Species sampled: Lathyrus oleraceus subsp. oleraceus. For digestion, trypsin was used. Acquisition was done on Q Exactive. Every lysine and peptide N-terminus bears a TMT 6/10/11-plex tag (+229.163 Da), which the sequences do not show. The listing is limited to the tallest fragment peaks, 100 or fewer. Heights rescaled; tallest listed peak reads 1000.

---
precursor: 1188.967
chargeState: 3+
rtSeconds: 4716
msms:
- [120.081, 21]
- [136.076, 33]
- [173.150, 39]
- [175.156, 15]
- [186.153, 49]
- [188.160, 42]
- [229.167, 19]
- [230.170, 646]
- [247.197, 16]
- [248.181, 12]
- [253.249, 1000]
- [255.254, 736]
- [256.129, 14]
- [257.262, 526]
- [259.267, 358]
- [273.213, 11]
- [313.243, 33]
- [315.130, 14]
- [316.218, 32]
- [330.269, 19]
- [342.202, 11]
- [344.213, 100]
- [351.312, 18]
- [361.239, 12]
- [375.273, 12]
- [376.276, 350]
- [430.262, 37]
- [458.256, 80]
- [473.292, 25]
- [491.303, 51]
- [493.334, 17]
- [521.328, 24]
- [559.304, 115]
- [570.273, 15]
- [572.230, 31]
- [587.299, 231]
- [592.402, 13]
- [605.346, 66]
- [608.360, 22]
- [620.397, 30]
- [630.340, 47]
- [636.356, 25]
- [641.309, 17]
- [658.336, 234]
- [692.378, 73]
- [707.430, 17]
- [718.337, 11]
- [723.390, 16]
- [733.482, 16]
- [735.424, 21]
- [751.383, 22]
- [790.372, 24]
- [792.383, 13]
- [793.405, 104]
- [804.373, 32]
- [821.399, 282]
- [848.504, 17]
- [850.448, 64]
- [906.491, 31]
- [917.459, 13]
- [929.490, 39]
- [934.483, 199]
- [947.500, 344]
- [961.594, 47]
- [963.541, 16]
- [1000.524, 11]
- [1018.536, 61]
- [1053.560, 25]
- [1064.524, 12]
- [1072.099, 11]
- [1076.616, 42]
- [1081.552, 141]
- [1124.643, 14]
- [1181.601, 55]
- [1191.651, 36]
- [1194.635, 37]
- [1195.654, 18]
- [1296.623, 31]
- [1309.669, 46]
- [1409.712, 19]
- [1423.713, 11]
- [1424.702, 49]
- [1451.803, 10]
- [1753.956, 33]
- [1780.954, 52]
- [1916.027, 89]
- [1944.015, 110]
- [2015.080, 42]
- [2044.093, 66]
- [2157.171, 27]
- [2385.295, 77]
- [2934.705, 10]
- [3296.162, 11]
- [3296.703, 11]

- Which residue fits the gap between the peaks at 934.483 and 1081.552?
  The separation is 147.069, consistent with phenylalanine (F) at residue mass 147.068.

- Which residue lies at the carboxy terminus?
  Lysine, symbol K.

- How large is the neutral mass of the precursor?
  3563.879 Da = 3 × (m/z − 1.00728).

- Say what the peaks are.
  imm F = 120.081 | imm Y = 136.076 | whole tag = 230.170 | PGT internal = 256.129 | NEA internal = 315.130 | a1 = 316.218 | LLD internal = 342.202 | b1 = 344.213 | y1 = 376.276 | a2 = 430.262 | b2 = 458.256 | y2-H2O = 473.292 | y2 = 491.303 | a3 = 559.304 | b3-NH3 = 570.273 | PGTSND internal = 572.230 | b3 = 587.299 | y3 = 605.346 | KYV internal = 620.397 | a4 = 630.340 | DKY internal = 636.356 | b4-NH3 = 641.309 | b4 = 658.336 | y4 = 692.378 | KYVL internal = 733.482 | DKYV internal = 735.424 | a5 = 793.405 | b5-NH3 = 804.373 | b5 = 821.399 | y6 = 850.448 | a6 = 906.491 | b6-NH3 = 917.459 | y7-H2O = 929.490 | b6 = 934.483 | y7 = 947.500 | y8-H2O = 1000.524 | y8 = 1018.536 | a7 = 1053.560 | b7-NH3 = 1064.524 | b7 = 1081.552 | y9 = 1181.601 | b8 = 1194.635 | y10 = 1296.623 | y11 = 1409.712 | b10 = 1423.713 | b11 = 1780.954 | a12 = 1916.027 | b12 = 1944.015

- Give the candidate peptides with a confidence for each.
  NNEAYLFINDKYVLLDYAPGTSNDK - almost certain, 99%